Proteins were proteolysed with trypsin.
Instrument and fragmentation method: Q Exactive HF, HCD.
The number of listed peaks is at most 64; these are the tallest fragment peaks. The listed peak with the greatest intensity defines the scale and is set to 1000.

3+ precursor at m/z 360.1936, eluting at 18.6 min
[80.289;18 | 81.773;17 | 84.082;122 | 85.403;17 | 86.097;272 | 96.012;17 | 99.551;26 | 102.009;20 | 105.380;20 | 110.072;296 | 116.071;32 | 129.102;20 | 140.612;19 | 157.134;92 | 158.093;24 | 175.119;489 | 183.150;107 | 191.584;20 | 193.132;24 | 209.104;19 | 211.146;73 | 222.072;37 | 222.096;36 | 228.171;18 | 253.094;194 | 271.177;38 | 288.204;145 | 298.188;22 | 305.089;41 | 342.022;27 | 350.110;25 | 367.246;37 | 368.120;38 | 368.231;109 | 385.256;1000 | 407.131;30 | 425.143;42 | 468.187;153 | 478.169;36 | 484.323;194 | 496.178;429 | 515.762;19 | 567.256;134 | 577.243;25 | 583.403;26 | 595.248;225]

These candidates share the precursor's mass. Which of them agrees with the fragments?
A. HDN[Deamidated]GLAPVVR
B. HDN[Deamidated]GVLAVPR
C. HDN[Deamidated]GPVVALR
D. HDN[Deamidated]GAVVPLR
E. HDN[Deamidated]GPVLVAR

D.

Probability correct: 99%
Identified fragments: 86.097 [immonium L/I] | 110.072 [immonium H] | 158.093 [y1-NH3] | 175.119 [y1] | 183.150 [internal PL-CO] | 193.132 [y3^2] | 211.146 [internal PL] | 253.094 [b2] | 271.177 [y2-NH3] | 288.204 [y2] | 350.110 [b3-H2O] | 367.246 [y3-H2O] | 368.120 [b3] | 368.231 [y3-NH3] | 385.256 [y3] | 407.131 [b4-H2O] | 425.143 [b4] | 468.187 [a5] | 478.169 [b5-H2O] | 484.323 [y4] | 496.178 [b5] | 567.256 [a6] | 577.243 [b6-H2O] | 595.248 [b6]